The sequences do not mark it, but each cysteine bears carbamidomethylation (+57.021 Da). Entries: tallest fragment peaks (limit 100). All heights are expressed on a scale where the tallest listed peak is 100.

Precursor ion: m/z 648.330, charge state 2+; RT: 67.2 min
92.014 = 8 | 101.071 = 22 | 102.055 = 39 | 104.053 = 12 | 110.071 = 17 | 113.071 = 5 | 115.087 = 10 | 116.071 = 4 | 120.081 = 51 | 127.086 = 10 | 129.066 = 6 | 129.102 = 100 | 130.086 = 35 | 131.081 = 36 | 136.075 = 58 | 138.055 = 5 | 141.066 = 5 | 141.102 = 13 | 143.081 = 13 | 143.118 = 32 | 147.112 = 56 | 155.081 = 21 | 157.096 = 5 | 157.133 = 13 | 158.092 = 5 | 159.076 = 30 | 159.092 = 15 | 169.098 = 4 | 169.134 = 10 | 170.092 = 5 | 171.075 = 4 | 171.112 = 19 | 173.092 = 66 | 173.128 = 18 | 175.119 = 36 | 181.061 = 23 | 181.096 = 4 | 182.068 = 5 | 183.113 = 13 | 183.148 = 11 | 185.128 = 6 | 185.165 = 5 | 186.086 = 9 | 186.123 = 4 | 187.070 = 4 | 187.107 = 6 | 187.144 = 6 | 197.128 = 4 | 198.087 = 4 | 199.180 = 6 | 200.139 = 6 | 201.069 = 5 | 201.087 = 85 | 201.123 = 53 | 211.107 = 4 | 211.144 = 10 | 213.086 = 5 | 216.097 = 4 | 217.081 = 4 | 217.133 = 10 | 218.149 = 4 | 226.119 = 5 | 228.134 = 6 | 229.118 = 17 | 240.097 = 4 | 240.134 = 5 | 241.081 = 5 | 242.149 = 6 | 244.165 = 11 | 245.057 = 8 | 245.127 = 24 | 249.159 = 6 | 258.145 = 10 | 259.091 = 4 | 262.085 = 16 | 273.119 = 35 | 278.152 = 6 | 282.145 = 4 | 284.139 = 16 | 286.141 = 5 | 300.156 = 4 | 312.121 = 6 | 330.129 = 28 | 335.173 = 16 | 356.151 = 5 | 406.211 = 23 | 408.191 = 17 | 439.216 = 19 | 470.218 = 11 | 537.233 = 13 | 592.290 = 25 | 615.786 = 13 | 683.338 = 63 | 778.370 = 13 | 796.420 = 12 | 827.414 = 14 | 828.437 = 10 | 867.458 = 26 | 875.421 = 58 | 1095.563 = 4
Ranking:
1. AEEVALPFYEK [very strong]
Modified residues: none; Calculated mass: 1294.6445 Da; Explained intensity: 42%; Bonds covered: 7 of 10; Protein: Uncharacterized protein (PANT1444_LOCUS19508, A0A7S0I1W4); Residues: 268-278; Species: Phaeocystis antarctica; Residues whose order the peaks leave open: A1-E2, P7-F8, Y9-E10
Explained peaks: [(102.06, "immonium E"), (120.08, "immonium F"), (129.10, "y1-18"), (130.09, "y1-17"), (136.08, "immonium Y"), (147.11, "y1"), (173.09, "a2"), (201.09, "b2"), (258.15, "y2-18"), (282.15, "int(EVA-18)"), (300.16, "int(EVA)"), (312.12, "b3-18"), (330.13, "b3"), (408.19, "int(PFY)"), (439.22, "y3"), (537.23, "int(PFYE)"), (683.34, "y5"), (796.42, "y6"), (867.46, "y7"), (1095.56, "y9")]
Likely also present: SANM[+15.9949]PWWAGMK, 2+, precursor 647.79. Ions: b2 159.08, b3 273.12, y2 278.15, y3 335.17, y4 406.21, y5 592.29, y6 778.37, y7 875.42

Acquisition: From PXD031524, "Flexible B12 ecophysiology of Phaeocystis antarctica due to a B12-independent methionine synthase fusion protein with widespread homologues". Organism of origin: Phaeocystis antarctica. Digestion protease: trypsin. Spectra were acquired on Q Exactive.